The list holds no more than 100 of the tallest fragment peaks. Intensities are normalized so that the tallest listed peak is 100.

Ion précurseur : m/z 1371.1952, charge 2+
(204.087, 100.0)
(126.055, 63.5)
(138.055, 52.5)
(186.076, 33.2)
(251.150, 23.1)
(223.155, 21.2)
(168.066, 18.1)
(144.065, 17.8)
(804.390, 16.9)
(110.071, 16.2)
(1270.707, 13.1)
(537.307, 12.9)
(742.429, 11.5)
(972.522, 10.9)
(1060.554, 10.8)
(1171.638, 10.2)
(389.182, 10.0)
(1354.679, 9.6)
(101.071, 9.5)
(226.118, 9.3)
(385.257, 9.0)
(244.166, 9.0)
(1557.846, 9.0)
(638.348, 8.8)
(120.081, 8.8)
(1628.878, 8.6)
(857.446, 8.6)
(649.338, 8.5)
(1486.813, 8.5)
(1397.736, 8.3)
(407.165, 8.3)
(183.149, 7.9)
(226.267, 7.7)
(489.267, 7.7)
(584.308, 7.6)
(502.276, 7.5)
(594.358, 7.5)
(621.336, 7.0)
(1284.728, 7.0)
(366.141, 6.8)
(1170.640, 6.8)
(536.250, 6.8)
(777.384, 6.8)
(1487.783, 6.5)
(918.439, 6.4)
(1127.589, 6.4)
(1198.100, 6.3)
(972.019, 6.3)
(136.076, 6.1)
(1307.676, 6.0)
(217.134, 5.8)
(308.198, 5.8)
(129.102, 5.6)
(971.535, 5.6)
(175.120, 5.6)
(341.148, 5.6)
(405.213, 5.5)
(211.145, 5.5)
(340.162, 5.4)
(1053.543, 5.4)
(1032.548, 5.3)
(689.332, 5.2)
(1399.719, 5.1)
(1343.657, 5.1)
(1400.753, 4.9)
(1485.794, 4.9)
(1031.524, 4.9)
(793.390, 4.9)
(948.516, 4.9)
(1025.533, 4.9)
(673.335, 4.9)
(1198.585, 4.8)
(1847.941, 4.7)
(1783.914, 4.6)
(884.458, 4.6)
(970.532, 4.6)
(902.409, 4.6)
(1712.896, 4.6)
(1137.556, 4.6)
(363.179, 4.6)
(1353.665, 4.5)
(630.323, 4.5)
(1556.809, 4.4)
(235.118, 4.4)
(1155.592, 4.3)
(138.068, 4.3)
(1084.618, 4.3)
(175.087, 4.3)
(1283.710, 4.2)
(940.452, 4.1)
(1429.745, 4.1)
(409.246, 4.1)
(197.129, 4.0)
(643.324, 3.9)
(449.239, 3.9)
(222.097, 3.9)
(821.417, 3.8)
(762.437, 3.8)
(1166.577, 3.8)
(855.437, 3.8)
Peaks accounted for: no assignments
Possible identities: no reliable match

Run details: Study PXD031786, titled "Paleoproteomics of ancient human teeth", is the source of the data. Sampled organism(s): Homo sapiens. Sample conditions: material: ancient tooth. Digestion protease: trypsin. The mass spectrometer was Orbitrap Exploris 480.